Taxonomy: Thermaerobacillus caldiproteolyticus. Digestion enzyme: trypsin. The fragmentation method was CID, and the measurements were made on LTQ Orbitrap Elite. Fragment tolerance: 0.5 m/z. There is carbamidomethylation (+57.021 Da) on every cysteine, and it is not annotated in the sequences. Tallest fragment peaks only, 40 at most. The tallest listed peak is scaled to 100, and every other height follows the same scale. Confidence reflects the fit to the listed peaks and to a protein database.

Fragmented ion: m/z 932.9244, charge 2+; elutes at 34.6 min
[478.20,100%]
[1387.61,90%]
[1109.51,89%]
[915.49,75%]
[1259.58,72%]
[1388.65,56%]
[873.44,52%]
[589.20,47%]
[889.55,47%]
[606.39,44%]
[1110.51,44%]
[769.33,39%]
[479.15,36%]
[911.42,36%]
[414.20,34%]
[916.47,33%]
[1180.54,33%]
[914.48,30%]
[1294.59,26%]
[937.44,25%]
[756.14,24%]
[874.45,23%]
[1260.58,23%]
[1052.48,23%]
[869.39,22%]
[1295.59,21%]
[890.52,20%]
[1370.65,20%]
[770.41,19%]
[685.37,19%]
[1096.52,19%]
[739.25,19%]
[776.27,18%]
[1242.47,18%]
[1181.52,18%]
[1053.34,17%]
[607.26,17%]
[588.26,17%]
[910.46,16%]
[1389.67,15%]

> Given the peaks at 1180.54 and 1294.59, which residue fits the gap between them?
The peaks are 114.05 apart, matching asparagine (N) with residue mass 114.04.

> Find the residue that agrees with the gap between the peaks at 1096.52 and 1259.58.
The spacing comes out at 163.06. That corresponds to tyrosine (Y), residue mass 163.06.

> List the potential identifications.
- VVDEQNAGDPAYQPM[Oxidation]SK (99%)

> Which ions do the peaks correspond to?
478.20 y4; 606.39 y5; 769.33 y6; 937.44 y8; 1052.48 y9; 1109.51 y10; 1180.54 y11; 1294.59 y12; 776.27 y14(2+); 685.37 b6; 1096.52 b11; 1259.58 b12; 1387.61 b13; 588.26 y5-H2O; 739.25 b7-NH3; 910.46 b9-H2O; 911.42 b9-NH3; 1242.47 b12-NH3; 1370.65 b13-NH3; 479.15 y4 iso1; 607.26 y5 iso1; 770.41 y6 iso1; 1053.34 y9 iso1; 1110.51 y10 iso1; 1181.52 y11 iso1; 1260.58 b12 iso1; 1295.59 y12 iso1; 1388.65 b13 iso1

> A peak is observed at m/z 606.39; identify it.
The ion observed at m/z 606.39 is y5. It represents the last 5 residues (QPMSK), charge 1+.

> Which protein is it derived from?
Malate synthase G (glcB, A0A7V9Z887), residues 665 to 681.

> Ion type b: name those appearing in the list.
b6, b11, b12 and b13.